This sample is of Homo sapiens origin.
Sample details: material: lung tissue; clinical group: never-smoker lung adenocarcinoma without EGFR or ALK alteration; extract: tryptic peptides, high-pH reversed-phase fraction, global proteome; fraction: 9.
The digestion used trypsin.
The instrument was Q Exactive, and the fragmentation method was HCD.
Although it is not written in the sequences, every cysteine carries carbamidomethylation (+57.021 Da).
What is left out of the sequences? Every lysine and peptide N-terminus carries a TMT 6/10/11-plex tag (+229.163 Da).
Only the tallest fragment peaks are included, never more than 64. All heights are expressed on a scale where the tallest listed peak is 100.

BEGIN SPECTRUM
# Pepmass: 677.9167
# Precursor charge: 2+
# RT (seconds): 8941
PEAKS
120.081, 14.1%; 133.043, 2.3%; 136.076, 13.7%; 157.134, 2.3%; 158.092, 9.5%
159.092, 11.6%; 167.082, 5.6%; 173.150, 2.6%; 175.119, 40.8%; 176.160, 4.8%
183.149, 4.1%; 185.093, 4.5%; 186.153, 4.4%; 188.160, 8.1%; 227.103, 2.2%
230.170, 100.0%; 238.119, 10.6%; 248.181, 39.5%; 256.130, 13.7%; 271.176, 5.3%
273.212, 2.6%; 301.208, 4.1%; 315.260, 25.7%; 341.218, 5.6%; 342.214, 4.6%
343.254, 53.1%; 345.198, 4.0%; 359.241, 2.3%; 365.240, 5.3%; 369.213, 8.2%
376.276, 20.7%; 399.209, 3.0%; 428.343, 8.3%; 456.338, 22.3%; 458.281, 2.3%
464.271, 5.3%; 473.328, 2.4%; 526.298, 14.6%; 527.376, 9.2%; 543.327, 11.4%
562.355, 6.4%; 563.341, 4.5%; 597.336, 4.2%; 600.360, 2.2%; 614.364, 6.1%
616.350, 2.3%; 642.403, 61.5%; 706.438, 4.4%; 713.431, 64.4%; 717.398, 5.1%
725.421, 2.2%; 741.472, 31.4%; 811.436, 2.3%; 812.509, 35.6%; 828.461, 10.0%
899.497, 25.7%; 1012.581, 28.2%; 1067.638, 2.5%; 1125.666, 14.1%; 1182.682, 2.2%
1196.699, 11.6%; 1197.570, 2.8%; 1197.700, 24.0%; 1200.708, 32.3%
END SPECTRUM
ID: LIADVAPSAIR
Probability: 0.99
Mods: only the fixed ones
Calculated monoisotopic mass: 1353.8183 Da
Cleavages seen: 9 of 10
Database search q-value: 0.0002
Source protein: Flap endonuclease 1 (FEN1, P39748)
Species: Homo sapiens
Neutral mass: 1353.819 Da
Order not fixed by the main ion series: P7-S8
Fragment annotation:
| m/z | ion |
|---|---|
| 158.09 | y1-NH3 |
| 167.08 | int. PS-H2O |
| 175.12 | y1 |
| 185.09 | int. PS |
| 230.17 | whole tag |
| 238.12 | int. APS-H2O |
| 256.13 | int. APS |
| 271.18 | y2-NH3 |
| 315.26 | a1 |
| 342.21 | y3-NH3 |
| 343.25 | b1 |
| 359.24 | y3 |
| 369.21 | int. PSAI |
| 428.34 | a2 |
| 456.34 | b2 |
| 526.30 | y5-NH3 |
| 527.38 | b3 |
| 543.33 | y5 |
| 597.34 | y6-NH3 |
| 614.36 | y6 |
| 642.40 | b4 |
| 713.43 | y7 |
| 741.47 | b5 |
| 811.44 | y8-NH3 |
| 812.51 | b6 |
| 828.46 | y8 |
| 899.50 | y9 |
| 1012.58 | y10 |
| 1067.64 | b9 |